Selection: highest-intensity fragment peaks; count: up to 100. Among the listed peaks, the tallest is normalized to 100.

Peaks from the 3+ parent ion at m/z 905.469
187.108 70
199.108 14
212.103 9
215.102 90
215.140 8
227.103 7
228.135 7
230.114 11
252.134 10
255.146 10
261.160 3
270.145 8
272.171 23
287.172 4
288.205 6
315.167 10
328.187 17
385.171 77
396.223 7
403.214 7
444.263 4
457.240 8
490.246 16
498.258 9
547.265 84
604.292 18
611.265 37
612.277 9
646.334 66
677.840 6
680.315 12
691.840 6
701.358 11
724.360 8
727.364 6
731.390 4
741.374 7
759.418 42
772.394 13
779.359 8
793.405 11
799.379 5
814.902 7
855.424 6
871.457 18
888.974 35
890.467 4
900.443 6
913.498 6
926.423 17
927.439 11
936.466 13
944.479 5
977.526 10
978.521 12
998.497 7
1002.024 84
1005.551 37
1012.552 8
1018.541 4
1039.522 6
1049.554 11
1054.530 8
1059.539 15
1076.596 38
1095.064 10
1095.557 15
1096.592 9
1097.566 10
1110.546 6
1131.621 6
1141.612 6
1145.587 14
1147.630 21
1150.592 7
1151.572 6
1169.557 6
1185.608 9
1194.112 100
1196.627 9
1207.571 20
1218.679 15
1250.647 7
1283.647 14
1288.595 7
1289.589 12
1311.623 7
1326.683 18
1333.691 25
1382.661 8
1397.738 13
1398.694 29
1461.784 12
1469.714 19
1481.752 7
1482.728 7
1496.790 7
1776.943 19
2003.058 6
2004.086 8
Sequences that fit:
#1 DVLPTADPEPAFKDAAAVFLVGSMPR (prob. 0.99)
Mods: none | Calculated mass: 2713.3785 Da | Intensity explained: 65% | Species: Nasonia vitripennis | Neutral mass: 2713.385 Da | Residues whose order the peaks leave open: D1-V2, P8-E9, P10-F12, V18-F19, P25-R26
Fragment assignments:
a2: 187.11
int PT: 199.11
b2: 215.10
int PE: 227.10
int PTA-H2O: 252.13
y2-NH3: 255.15
int FL: 261.16
int PTA: 270.15
y2: 272.17
int KDA: 315.17
b3: 328.19
int PTAD: 385.17
y3: 403.21
int PAFK: 444.26
y4: 490.25
y5: 547.27
int PTADPE: 611.27
y6: 646.33
y14++: 731.39
y7: 759.42
b17++: 855.42
y17++: 888.97
y19++: 1002.02
y9: 1005.55
y20++: 1059.54
y10: 1076.60
y21++: 1095.06
y21++ 13C: 1095.56
y22++: 1145.59
y11: 1147.63
y23-NH3++: 1185.61
y23++: 1194.11
y12: 1218.68
y24++: 1250.65
y13: 1333.69
y14: 1461.78
y17: 1776.94
y19: 2003.06

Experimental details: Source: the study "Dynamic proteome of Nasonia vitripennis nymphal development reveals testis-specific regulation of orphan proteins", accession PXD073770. Organism of origin: Nasonia vitripennis. The sample was digested using trypsin. Instrument of acquisition: Q Exactive HF.